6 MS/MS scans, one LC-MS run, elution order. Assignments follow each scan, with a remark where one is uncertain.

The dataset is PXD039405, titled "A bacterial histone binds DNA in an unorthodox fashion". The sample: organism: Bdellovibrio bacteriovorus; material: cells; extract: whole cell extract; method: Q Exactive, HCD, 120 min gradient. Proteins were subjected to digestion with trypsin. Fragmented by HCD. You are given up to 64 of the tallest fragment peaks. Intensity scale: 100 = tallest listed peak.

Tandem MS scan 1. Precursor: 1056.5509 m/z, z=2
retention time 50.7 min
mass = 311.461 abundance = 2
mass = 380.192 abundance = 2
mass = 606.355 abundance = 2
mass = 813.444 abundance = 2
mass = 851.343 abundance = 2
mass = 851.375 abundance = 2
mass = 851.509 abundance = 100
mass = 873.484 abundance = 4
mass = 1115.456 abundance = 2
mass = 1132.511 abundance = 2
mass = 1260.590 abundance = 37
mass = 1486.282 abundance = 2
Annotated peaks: none
Best match: none found

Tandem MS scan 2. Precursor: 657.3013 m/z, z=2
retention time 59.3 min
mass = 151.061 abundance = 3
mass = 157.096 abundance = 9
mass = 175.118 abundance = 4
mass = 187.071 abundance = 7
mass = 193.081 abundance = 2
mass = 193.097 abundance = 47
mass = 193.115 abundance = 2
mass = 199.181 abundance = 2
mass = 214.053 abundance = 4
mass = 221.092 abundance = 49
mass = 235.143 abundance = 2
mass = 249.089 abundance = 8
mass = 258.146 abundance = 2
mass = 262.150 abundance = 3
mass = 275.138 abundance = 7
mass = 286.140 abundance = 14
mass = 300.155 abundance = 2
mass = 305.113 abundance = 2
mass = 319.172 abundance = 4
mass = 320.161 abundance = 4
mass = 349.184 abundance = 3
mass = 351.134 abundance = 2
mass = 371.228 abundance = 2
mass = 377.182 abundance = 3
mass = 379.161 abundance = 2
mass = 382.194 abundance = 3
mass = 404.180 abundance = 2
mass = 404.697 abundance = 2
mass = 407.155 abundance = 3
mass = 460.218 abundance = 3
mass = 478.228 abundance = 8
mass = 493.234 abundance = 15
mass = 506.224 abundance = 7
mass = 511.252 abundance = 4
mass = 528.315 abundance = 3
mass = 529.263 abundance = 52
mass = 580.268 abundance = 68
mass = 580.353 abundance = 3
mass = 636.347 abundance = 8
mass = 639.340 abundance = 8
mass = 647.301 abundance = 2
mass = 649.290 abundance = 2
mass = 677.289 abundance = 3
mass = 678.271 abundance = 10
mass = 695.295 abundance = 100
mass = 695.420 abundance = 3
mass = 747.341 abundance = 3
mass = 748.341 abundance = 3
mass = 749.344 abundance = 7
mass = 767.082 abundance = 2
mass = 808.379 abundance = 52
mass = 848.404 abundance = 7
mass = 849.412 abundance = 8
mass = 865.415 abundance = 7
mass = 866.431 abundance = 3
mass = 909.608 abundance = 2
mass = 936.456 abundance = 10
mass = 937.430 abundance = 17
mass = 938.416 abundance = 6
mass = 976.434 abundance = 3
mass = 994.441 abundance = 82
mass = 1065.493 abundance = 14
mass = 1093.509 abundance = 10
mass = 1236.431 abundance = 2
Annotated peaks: 175.12 (y1); 262.15 (y2); 349.18 (y3); 493.23 (y5); 580.27 (y6); 695.30 (y7); 808.38 (y8); 404.70 (y8++); 937.43 (y9); 994.44 (y10); 1093.51 (y11); 221.09 (b2); 320.16 (b3); 377.18 (b4); 506.22 (b5); 677.29 (y7-H2O); 678.27 (y7-NH3); 976.43 (y10-H2O); 193.10 (a2); 478.23 (a5); 157.10 (int. VG); 187.07 (int. GE); 286.14 (int. VGE); 300.16 (int. GEI)
Best match: GYVGEIN[Deamidated]SGSSSR
Assignment confidence: secure, 99%
Modified residues: deamidation on N7; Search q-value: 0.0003; Protein match: Molybdopterin oxidoreductase (B9G79_10835, A0A1Z3N9A3); Residues whose order the peaks leave open: G1-Y2, G9-S10

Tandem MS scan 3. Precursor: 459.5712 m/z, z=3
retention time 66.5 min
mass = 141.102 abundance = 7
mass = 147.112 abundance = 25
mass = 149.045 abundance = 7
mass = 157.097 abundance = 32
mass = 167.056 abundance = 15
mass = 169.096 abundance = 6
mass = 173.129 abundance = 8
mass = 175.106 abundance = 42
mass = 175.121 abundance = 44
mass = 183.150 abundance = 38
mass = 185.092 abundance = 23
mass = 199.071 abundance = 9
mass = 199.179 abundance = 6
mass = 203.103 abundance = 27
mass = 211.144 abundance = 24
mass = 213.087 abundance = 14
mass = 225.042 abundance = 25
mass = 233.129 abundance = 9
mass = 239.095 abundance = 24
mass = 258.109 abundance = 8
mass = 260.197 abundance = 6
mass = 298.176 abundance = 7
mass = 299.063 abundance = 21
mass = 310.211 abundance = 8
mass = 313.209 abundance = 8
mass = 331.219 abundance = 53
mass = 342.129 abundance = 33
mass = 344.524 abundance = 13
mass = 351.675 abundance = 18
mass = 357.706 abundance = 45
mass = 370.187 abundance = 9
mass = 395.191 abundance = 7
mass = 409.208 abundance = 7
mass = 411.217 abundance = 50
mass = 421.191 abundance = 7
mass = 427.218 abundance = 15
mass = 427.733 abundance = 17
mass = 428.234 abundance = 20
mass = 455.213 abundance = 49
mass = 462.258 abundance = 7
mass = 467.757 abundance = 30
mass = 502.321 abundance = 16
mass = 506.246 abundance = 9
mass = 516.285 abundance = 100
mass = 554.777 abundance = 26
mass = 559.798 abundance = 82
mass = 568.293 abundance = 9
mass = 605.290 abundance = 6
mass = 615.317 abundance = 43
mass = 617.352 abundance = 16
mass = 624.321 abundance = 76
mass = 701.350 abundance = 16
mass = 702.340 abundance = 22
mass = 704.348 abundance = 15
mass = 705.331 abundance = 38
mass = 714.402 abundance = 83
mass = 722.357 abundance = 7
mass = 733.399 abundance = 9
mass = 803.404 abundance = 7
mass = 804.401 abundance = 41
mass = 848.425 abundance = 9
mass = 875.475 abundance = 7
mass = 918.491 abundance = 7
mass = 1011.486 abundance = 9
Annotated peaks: 175.12 (y1); 331.22 (y2); 722.36 (y5); 411.22 (y6++); 467.76 (y7++); 516.29 (y8++); 559.80 (y9++); 624.32 (y10++); 258.11 (b3); 313.21 (y2-H2O); 428.23 (y3-H2O); 704.35 (y5-H2O); 705.33 (y5-NH3); 804.40 (y6-NH3); 615.32 (y10-H2O++); 157.10 (int. SP-CO); 183.15 (int. PI-CO); 185.09 (int. SP); 211.14 (int. PI); 298.18 (int. SPI); 310.21 (int. PIV); 427.22 (int. ESPI); 701.35 (int. PIVFED)
Best match: GAESPIVFEDRR selected as M+1
Assignment confidence: secure, 99%
Modified residues: none; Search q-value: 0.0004; Residues whose order the peaks leave open: G1-A2, F8-D10

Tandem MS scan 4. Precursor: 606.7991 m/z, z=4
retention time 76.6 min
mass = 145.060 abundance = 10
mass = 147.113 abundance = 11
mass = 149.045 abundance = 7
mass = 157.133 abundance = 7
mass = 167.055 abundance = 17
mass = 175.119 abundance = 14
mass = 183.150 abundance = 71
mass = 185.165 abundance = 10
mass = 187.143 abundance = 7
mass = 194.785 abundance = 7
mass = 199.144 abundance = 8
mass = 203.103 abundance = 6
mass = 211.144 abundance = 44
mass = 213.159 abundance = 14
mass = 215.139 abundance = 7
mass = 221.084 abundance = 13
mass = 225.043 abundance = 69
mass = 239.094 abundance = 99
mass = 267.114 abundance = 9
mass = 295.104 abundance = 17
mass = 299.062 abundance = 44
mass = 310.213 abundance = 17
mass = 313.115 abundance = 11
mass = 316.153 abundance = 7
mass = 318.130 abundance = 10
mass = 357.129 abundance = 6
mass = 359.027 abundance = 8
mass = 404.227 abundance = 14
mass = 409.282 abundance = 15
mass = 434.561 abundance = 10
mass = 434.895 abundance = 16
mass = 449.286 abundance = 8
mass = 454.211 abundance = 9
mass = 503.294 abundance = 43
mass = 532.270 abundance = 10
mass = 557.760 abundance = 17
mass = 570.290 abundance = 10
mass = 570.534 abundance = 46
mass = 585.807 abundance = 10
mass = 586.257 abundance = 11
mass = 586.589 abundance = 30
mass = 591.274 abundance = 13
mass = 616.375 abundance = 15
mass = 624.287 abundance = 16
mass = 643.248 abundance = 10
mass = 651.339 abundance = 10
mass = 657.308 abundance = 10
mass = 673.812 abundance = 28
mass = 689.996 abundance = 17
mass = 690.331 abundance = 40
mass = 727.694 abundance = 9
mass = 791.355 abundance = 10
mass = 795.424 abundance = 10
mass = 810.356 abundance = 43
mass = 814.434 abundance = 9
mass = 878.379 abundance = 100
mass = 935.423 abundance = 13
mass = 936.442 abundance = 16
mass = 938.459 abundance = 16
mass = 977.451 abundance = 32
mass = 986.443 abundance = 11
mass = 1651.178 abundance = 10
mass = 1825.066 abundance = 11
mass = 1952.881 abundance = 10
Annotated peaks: 147.11 (y1); 454.21 (y3); 591.27 (y4); 791.36 (y6); 878.38 (y7); 977.45 (y8); 557.76 (y9++); 673.81 (y11++); 810.36 (y14++); 586.26 (y15+++); 935.42 (y16++); 690.00 (y18+++); 727.69 (y19+++); 145.06 (b2); 310.21 (int. PIV); 318.13 (int. TDT); 409.28 (int. PIVV); 449.29 (int. VVLH); 586.59 (y15+++ iso1); 690.33 (y18+++ iso1)
Best match: GSPIVVLHGTDTMHVSAEHC[Carbamidomethyl]FK selected as M+2
Assignment confidence: secure, 99%
Modified residues: carbamidomethylation on C20; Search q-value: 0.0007; Protein match: Asparaginase (B9G79_01410, A0A1Z3N4B1); Residues whose order the peaks leave open: G1-S2, G9-D11, T12-M13, A17-E18, C20-F21

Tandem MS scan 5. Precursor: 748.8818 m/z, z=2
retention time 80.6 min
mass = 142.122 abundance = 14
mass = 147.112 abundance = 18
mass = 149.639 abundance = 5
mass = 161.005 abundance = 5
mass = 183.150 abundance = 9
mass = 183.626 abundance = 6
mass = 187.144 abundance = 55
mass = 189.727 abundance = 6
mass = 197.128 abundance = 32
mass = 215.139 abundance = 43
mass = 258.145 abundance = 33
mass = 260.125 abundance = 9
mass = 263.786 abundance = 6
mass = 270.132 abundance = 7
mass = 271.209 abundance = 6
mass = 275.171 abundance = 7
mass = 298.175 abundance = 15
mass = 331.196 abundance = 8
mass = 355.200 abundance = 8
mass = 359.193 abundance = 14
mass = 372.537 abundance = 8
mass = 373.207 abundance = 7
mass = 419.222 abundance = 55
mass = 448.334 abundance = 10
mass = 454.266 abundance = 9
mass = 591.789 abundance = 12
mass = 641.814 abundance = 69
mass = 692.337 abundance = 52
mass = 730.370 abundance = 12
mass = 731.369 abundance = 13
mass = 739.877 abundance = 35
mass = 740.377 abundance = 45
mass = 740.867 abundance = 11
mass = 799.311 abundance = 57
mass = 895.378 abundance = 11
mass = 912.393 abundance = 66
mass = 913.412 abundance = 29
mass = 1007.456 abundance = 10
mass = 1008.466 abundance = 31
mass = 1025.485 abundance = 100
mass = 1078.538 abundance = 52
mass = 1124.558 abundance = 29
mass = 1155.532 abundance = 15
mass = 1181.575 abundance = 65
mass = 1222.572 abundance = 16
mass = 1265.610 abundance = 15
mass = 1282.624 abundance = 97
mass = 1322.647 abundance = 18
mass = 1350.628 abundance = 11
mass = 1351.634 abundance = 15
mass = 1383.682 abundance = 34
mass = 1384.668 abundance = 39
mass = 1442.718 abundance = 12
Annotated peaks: 147.11 (y1); 275.17 (y2); 419.22 (y4); 799.31 (y7); 912.39 (y8); 1025.49 (y9); 1124.56 (y10); 1181.58 (y11); 1282.62 (y12); 641.81 (y12++); 1383.68 (y13); 692.34 (y13++); 215.14 (b2); 373.21 (b4); 1078.54 (b10); 258.15 (y2-NH3); 895.38 (y8-NH3); 1008.47 (y9-NH3); 1265.61 (y12-NH3); 197.13 (b2-H2O); 298.18 (b3-H2O); 355.20 (b4-H2O); 454.27 (b5-H2O); 187.14 (a2); 739.88 (precursor-H2O++); 260.13 (int. TTG); 359.19 (int. TTGV); 740.38 (precursor-H2O++ iso1)
Best match: ITTGVLLNEDGSQK and a sodium ion in place of a proton (+21.982 Da), position not fixed by the fragments
Assignment confidence: probable, 90%
Protein match: DNA-directed RNA polymerase subunit beta (rpoB, Q6MJ09)

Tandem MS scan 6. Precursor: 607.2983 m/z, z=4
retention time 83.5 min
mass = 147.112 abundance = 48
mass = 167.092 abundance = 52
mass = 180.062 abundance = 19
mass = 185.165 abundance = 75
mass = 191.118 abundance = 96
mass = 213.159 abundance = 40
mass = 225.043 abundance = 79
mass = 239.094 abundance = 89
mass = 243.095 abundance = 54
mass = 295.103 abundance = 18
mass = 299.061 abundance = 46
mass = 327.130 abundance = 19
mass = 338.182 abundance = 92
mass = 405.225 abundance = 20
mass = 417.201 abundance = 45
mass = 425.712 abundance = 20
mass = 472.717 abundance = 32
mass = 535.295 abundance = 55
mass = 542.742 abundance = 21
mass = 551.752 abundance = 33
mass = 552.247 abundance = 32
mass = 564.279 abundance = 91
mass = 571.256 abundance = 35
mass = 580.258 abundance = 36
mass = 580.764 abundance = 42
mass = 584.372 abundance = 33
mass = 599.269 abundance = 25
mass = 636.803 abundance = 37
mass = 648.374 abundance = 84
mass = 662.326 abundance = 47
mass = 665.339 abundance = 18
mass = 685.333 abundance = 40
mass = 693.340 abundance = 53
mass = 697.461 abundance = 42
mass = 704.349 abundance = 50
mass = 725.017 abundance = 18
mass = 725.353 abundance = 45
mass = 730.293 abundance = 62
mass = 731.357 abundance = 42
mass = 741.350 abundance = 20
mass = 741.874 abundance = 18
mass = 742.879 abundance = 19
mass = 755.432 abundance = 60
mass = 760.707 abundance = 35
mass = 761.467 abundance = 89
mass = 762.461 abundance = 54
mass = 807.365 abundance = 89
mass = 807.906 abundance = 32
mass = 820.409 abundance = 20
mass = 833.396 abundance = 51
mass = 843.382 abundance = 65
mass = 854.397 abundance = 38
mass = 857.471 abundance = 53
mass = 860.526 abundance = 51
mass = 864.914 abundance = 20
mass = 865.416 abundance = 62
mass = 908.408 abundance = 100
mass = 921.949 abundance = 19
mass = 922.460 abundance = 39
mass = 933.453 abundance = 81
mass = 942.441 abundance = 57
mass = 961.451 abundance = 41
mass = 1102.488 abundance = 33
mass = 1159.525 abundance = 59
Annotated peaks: 338.18 (y2); 564.28 (y4); 807.37 (y6); 908.41 (y7); 1102.49 (y8); 551.75 (y8++); 1159.53 (y9); 580.26 (y9++); 636.80 (y10++); 693.34 (y11++); 742.88 (y12++); 864.91 (y14++); 942.44 (b8); 542.74 (y8-H2O++); 571.26 (y9-H2O++); 191.12 (a2); 580.76 (y9++ iso1)
Best match: FAQTHIDEVIIGH[Carbamidomethyl]TNEPEYR
Assignment confidence: probable, 90%
Modified residues: carbamidomethylation on H13; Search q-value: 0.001; Residues whose order the peaks leave open: F1-I6, D7-E8, N15-E16, P17-E18, Y19-R20